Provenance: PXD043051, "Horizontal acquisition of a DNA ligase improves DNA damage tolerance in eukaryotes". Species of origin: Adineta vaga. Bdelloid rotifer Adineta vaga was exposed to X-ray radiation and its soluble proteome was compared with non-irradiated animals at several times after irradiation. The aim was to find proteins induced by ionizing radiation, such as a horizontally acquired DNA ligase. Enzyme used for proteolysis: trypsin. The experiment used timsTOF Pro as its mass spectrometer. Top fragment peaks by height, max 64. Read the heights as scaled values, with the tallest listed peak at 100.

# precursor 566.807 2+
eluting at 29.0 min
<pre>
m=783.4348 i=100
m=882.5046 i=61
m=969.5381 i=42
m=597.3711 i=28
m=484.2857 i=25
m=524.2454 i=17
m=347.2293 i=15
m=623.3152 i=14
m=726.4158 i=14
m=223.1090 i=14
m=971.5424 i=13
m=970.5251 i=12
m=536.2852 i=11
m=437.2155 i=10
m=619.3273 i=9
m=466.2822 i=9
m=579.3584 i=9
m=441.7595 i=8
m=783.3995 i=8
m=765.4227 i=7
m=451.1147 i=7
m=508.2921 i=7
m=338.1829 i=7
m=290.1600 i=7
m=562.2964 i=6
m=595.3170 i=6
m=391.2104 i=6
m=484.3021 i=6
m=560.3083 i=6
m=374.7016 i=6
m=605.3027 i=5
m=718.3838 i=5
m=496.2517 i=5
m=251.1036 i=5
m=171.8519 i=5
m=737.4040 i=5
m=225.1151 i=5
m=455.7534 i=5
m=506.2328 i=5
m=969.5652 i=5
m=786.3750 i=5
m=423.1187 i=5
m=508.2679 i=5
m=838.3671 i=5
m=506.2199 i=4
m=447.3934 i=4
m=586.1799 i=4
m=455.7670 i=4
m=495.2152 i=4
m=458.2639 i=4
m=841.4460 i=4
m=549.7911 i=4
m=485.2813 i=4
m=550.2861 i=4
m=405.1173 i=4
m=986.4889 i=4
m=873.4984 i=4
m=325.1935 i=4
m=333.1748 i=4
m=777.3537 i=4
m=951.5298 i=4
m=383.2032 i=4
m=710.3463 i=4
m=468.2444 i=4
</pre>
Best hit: YSVGELHSLK - 99%
Modifications: none
Elemental formula: C51H81N13O16
Share of listed intensity explained: 58%
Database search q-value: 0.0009
Residues the ladder does not order: none
Peak annotations:
<pre>
m=783.4348 i=100 = y7
m=882.5046 i=61 = y8
m=969.5381 i=42 = y9
m=597.3711 i=28 = y5
m=484.2857 i=25 = y4
m=524.2454 i=17 = ?
m=347.2293 i=15 = y3
m=623.3152 i=14 = ?
m=726.4158 i=14 = y6
m=223.1090 i=14 = a2
m=971.5424 i=13 = ?
m=970.5251 i=12 = ?
m=536.2852 i=11 = ?
m=437.2155 i=10 = b8²⁺
m=619.3273 i=9 = ?
m=466.2822 i=9 = y4-H2O
m=579.3584 i=9 = y5-H2O
m=441.7595 i=8 = y8²⁺
m=783.3995 i=8 = ?
m=765.4227 i=7 = y7-H2O
m=451.1147 i=7 = ?
m=508.2921 i=7 = ?
m=338.1829 i=7 = LHS internal
m=290.1600 i=7 = ?
m=562.2964 i=6 = ?
m=595.3170 i=6 = ?
m=391.2104 i=6 = ?
m=484.3021 i=6 = ?
m=560.3083 i=6 = ?
m=374.7016 i=6 = ?
m=605.3027 i=5 = ?
m=718.3838 i=5 = ?
m=496.2517 i=5 = ?
m=251.1036 i=5 = b2
m=171.8519 i=5 = ?
m=737.4040 i=5 = ?
m=225.1151 i=5 = ?
m=455.7534 i=5 = ?
m=506.2328 i=5 = ?
m=969.5652 i=5 = ?
m=786.3750 i=5 = b7
m=423.1187 i=5 = ?
m=508.2679 i=5 = ?
m=838.3671 i=5 = ?
m=506.2199 i=4 = ?
m=447.3934 i=4 = ?
m=586.1799 i=4 = ?
m=455.7670 i=4 = ?
m=495.2152 i=4 = ?
m=458.2639 i=4 = ?
m=841.4460 i=4 = ?
m=549.7911 i=4 = ?
m=485.2813 i=4 = y9²⁺
m=550.2861 i=4 = ?
m=405.1173 i=4 = ?
m=986.4889 i=4 = b9
m=873.4984 i=4 = ?
m=325.1935 i=4 = ?
m=333.1748 i=4 = ?
m=777.3537 i=4 = ?
m=951.5298 i=4 = y9-H2O
m=383.2032 i=4 = ?
m=710.3463 i=4 = ?
m=468.2444 i=4 = ?
</pre>